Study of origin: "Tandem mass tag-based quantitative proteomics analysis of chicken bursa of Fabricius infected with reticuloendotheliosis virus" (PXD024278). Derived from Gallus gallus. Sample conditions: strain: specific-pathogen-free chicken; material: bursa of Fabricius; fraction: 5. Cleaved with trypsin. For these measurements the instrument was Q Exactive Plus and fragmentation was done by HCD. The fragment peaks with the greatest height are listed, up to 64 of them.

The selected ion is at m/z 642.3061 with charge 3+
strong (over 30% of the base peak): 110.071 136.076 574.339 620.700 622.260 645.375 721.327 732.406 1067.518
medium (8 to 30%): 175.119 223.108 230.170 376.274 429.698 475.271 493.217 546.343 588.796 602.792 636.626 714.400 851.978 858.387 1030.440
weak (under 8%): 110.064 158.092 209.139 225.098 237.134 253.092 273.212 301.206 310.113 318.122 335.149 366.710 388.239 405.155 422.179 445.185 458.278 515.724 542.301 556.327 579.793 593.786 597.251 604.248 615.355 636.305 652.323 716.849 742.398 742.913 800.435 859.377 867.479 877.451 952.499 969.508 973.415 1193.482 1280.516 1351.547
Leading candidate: (tmt)-ASSVASYGN(deam)HVEASC(cam)R, firm
Mods: a TMT 6/10/11-plex tag on the N-terminus, deamidation on N9 and carbamidomethylation on C15 | Chemical formula: C76[13C]4H126N23[15N]O29S | Explained intensity: 83% | Observed mass: 1923.896 Da | Stretches of unproven order: none
Assignments: 110.071 Imm-H | 136.076 Imm-Y | 158.092 y_1-17 | 175.119 y_1 | 209.139 internal-HV-28 | 225.098 internal-N(deam)H-28 | 230.170 tag ion | 237.134 internal-HV | 253.092 internal-N(deam)H | 273.212 a_1 | 301.206 b_1 | 310.113 internal-GN(deam)H | 318.122 y_2-17 | 335.149 y_2 | 388.239 b_2 | 405.155 y_3-17 | 422.179 y_3 | 429.698 y_7^2 | 475.271 b_3 | 493.217 y_4 | 515.724 y_9^2 | 546.343 a_4 | 556.327 b_4-18 | 574.339 b_4 | 593.786 b_10-18^2 | 597.251 y_10^2 | 602.792 b_10^2 | 604.248 y_5-18 | 622.260 y_5 | 636.305 precursor-18^3 | 636.626 precursor-17^3 | 645.375 b_5 | 652.323 b_11^2 | 714.400 b_6-18 | 716.849 b_12^2 | 721.327 y_6 | 732.406 b_6 | 858.387 y_7 | 877.451 b_7-18 | 952.499 b_8 | 973.415 y_8 | 1030.440 y_9 | 1067.518 b_9 | 1280.516 y_11